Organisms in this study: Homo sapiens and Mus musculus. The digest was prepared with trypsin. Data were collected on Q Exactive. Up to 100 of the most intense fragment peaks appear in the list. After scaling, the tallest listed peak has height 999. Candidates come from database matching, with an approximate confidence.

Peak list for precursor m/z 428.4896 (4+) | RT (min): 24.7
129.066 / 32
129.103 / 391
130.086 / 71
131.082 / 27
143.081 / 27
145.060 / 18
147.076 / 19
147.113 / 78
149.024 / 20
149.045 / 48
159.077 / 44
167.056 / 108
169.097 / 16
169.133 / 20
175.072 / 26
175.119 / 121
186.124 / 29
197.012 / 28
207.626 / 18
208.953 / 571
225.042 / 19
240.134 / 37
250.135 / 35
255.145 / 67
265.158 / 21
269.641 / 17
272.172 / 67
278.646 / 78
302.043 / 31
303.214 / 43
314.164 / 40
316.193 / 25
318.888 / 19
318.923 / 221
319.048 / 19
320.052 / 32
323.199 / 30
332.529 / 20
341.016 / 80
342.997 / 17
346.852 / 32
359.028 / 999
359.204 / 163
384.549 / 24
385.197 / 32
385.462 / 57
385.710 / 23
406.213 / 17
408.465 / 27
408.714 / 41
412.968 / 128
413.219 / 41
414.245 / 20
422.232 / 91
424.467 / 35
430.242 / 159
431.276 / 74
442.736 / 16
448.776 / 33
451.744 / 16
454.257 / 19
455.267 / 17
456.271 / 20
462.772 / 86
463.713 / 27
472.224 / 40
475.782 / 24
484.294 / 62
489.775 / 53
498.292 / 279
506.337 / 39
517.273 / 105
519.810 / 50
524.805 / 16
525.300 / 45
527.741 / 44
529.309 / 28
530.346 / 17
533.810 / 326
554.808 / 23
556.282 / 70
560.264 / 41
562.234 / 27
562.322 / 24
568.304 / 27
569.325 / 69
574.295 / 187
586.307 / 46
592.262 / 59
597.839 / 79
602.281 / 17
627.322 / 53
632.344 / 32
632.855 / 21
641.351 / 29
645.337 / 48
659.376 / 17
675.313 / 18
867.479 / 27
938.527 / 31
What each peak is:
175.12 → y1 +R
272.17 → y2 +P
359.20 → y3 +S
430.24 → y4 +A
517.27 → y5 +S
574.30 → y6 +G
645.34 → y7 +A
186.12 → b2 +KG
462.77 → b10(2+)
498.29 → b11(2+) +A
332.53 → b11(3+)
533.81 → b12(2+) +A
569.33 → b13(2+) +A
597.84 → b14(2+) +G
641.35 → b15(2+) +S
413.22 → y4-17
250.14 → y5-18(2+)
556.28 → y6-18
278.65 → y6-18(2+)
627.32 → y7-18
314.16 → y7-18(2+)
385.20 → y9-18(2+)
169.10 → b2-17
255.15 → b3-18
454.26 → b10-17(2+)
489.78 → b11-17(2+)
524.81 → b12-18(2+)
525.30 → b12-17(2+)
632.34 → b15-18(2+)
240.13 → int. PAA
Hits: {"KGSGKRPAAAAAAGSASPR": "almost certain, 99%"}
Mods: none
Chemical formula: C70H123N27O23
Precursor mass error: +0.5 ppm
Explained intensity: 35%
Bonds covered: 10 of 18
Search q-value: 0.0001
Measured neutral mass: 1709.929 Da